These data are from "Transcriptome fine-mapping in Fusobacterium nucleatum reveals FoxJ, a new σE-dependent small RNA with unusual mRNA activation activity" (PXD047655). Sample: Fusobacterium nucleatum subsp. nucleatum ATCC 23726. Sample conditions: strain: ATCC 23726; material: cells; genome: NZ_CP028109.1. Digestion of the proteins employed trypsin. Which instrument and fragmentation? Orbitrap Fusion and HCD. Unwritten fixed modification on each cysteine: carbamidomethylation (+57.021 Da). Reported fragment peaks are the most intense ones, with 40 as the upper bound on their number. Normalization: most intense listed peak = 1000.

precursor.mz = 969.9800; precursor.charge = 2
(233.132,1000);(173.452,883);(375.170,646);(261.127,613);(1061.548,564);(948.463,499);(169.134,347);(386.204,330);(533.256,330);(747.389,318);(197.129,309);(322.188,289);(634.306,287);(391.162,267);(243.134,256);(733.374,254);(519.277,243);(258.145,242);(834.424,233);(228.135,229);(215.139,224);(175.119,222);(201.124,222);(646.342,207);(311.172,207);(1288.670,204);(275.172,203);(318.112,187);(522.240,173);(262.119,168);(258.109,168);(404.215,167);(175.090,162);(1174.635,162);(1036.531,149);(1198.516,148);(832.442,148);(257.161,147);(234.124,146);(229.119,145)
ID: M(+15.99)INFENILNSTLEEQK (0.99)
Modifications: oxidation on M1; Molecular formula: C83H135N21O30S; Cleavages seen: 13 of 15; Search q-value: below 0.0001; Organism: Fusobacterium nucleatum; Observed mass: 1937.945 Da; Residues whose order the peaks leave open: M1-I2, Q15-K16
Assignments: b2-64 at 197.129; internal-TL at 215.139; internal-IN at 228.135; a2 at 233.132; internal-NF-28 at 234.124; internal-LE at 243.134; y2-18 at 257.161; internal-EQ at 258.109; y2-17 at 258.145; b2 at 261.127; internal-NF at 262.119; y2 at 275.172; b3-64 at 311.172; b3 at 375.170; y3-18 at 386.204; internal-NFE at 391.162; y3 at 404.215; b4 at 522.240; y4 at 533.256; y5 at 646.342; y6 at 747.389; y7 at 834.424; y8 at 948.463; y9 at 1061.548; y10 at 1174.635; y11 at 1288.670